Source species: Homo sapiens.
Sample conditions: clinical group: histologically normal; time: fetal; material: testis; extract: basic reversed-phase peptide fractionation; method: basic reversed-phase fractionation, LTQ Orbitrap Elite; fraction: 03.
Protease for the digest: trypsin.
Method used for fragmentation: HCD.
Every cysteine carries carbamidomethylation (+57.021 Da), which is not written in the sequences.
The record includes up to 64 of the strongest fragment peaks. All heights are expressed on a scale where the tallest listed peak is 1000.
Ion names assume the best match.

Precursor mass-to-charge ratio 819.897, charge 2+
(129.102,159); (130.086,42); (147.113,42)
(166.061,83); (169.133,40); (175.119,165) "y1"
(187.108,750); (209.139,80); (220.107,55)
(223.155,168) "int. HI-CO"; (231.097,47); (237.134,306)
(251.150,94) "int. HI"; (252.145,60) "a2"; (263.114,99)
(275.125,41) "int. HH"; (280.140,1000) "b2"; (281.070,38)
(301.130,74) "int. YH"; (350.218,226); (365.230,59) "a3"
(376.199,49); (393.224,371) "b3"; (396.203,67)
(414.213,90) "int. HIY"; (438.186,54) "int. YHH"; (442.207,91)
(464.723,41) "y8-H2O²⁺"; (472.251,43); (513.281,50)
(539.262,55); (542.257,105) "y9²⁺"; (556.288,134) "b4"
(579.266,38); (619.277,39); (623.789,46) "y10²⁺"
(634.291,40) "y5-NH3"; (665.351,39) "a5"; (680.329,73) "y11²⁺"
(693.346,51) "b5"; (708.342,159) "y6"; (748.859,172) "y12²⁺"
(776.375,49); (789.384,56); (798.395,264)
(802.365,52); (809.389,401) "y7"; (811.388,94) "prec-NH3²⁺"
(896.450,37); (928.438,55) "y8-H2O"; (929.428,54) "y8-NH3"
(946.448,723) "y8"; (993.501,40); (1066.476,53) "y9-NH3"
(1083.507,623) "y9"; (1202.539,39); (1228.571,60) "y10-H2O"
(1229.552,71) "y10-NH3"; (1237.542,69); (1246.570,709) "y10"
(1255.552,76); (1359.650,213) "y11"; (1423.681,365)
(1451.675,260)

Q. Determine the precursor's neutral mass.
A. 1637.779 Da, which is the difference m/z − 1.00728 multiplied by 2.

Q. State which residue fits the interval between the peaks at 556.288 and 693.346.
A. The difference is 137.058, which corresponds to histidine (H), residue mass 137.059.

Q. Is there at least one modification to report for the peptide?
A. Modified: yes (carbamylation on the N-terminus).

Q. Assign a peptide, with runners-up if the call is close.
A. (carb)-VHIYHHTGNNTFR (prob. 99%)